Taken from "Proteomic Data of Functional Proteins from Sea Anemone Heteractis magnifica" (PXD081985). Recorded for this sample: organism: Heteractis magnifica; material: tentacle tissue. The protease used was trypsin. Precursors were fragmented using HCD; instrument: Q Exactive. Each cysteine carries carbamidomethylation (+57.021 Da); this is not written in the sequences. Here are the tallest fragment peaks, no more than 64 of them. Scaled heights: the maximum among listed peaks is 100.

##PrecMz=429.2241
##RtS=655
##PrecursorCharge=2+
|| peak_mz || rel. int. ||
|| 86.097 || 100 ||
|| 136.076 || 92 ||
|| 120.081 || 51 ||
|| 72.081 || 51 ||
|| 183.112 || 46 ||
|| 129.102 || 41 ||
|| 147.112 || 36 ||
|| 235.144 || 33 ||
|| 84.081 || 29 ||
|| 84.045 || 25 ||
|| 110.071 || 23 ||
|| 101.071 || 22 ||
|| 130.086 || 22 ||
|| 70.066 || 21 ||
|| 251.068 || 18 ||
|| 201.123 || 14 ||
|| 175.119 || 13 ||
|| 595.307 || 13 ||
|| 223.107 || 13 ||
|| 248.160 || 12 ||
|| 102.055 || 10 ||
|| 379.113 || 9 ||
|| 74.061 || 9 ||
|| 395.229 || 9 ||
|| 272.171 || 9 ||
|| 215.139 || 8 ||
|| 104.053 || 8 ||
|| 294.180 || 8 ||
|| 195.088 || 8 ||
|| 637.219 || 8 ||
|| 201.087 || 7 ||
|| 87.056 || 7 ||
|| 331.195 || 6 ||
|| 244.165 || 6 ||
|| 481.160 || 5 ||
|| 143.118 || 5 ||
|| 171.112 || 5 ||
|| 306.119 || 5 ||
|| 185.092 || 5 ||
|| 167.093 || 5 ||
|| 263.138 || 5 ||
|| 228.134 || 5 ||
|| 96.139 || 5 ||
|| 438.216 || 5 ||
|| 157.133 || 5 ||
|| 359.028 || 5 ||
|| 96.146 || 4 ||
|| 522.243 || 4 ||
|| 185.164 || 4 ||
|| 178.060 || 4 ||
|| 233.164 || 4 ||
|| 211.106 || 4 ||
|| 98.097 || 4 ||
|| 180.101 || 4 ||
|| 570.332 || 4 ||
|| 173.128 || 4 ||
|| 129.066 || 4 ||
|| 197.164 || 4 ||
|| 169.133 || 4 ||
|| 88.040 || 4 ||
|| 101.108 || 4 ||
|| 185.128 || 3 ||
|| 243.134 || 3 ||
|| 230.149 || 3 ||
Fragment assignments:
immonium V 72.081
immonium T 74.061
immonium E-H2O 84.045
immonium K-NH3 84.081
immonium K 101.108
immonium E 102.055
immonium F 120.081
y1-H2O 129.102
y1-NH3 130.086
immonium Y 136.076
y1 147.112
y2-H2O 230.149
a2 235.144
y2 248.160
b2 263.138
y3 395.229
y5 595.307
Peptide matches:
1. YVAEFTK (0.80)
Precursor neutral mass: 856.434 Da